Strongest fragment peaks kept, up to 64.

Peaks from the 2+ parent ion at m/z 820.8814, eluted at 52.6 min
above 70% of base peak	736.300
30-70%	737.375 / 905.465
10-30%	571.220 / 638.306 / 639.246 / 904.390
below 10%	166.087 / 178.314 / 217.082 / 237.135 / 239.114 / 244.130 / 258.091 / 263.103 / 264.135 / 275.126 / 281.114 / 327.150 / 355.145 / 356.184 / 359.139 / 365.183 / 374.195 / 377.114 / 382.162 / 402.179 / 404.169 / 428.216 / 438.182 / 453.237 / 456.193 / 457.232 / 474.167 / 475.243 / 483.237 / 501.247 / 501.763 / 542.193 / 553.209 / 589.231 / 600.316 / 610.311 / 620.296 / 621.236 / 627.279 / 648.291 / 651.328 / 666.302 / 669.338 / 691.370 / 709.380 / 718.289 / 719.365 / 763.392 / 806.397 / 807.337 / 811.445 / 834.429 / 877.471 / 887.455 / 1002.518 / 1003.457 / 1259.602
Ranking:
#1 VHHTYVPAPPC[Carbamidomethyl]TDF | 99%
Chemical formula: C75H105N19O21S; Mass error: +1.8 ppm; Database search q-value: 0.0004; Protein match: N-acetylmuramoyl-L-alanine amidase (PGLYRP2, Q96PD5); Location: 409-422
Assigned peaks:
166.087	y1
281.114	y2
382.162	y3
542.193	y4
639.246	y5
736.300	y6
807.337	y7
904.390	y8
1003.457	y9
237.135	b2
374.195	b3
475.243	b4
638.306	b5
737.375	b6
834.429	b7
905.465	b8
453.237	b8(2+)
1002.518	b9
501.763	b9(2+)
1259.602	b11
263.103	y2-H2O
621.236	y5-H2O
718.289	y6-H2O
356.184	b3-H2O
457.232	b4-H2O
620.296	b5-H2O
719.365	b6-H2O
887.455	b8-H2O
610.311	a5
709.380	a6
877.471	a8
217.082	internal TD
239.114	internal HT
258.091	internal PC[Carbamidomethyl]
275.126	internal HH
355.145	internal PPC[Carbamidomethyl]
359.139	internal PC[Carbamidomethyl]T
377.114	internal C[Carbamidomethyl]TD
402.179	internal HTY
456.193	internal PPC[Carbamidomethyl]T
474.167	internal PC[Carbamidomethyl]TD
501.247	internal HTYV
571.220	internal PPC[Carbamidomethyl]TD

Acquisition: The sample originates from Homo sapiens. Sample details: method: Orbitrap Fusion Lumos, chymotrypsin digest, EThcD. Enzyme: chymotrypsin. Peptides were fragmented with HCD.